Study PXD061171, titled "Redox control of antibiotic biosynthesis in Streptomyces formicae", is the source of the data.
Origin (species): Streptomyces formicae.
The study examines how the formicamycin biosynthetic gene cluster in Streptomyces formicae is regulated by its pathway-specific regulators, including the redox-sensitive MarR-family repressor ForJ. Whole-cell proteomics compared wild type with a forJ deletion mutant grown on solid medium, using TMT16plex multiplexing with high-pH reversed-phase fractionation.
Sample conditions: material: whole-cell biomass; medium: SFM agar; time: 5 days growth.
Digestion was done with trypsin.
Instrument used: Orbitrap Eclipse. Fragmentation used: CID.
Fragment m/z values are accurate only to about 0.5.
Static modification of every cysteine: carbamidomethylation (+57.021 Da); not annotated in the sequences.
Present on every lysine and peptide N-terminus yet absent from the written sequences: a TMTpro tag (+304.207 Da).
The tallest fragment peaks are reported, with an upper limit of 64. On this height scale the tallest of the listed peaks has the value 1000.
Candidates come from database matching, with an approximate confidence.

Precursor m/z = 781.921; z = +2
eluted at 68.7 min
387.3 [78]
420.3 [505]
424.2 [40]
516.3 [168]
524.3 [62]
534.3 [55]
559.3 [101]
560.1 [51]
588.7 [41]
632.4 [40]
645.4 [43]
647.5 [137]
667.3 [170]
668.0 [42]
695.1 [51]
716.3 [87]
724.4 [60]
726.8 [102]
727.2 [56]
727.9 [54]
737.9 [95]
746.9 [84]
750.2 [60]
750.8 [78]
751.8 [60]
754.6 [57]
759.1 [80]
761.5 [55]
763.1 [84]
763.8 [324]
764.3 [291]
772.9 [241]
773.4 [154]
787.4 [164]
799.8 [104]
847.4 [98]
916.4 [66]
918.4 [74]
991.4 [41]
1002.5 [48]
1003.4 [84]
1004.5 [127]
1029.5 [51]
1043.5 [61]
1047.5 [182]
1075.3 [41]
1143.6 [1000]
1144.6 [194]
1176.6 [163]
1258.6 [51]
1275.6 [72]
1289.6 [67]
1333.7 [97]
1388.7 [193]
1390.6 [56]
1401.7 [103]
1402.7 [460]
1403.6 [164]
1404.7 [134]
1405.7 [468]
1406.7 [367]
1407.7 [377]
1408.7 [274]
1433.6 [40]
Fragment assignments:
y(5)	559.3
y(10)	1143.6
b(1) +D	420.3
b(3) +VL	632.4
b(4) +E	761.5
b(6) +QD	1004.5
b(9) +AAE	1275.6
b(10) +L	1388.7
b(9)-NH3	1258.6
a(7)	1047.5
parent-H2O++	772.9
y(10) 13C	1144.6
Proposed peptides:
1. DVLEQDAAELR (99%)
Elemental formula: C60[13C]7H112N16[15N]2O24
Monoisotopic mass: 1561.8272 Da
Intensity explained: 31%
Cleavages seen: 6 of 10
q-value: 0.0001
Source protein: ABC-type quaternary amine transporter (KY5_3267, A0A291Q9Y2)
Taxon: Streptomyces formicae
Residues the ladder does not order: V2-L3, Q5-D6, A7-E9